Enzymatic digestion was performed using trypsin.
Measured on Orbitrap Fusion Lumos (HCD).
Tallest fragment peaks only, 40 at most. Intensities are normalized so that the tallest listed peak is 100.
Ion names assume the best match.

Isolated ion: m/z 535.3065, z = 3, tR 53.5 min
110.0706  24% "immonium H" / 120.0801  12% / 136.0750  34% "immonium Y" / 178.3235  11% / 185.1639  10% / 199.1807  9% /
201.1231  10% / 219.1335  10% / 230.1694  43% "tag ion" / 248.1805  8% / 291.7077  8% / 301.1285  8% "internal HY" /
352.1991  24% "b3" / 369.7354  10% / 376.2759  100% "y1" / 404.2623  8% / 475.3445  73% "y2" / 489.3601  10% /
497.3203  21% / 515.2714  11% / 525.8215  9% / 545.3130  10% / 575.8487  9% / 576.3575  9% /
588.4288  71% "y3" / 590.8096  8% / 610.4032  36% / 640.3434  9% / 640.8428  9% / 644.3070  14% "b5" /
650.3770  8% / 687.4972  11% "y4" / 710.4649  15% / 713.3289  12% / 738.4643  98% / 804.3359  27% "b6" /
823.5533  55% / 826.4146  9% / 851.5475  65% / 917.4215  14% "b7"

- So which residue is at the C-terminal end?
  Lysine (K)

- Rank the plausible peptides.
  TLHYEC(cam)IVLVK(tmt)
ID confidence: confident, 99%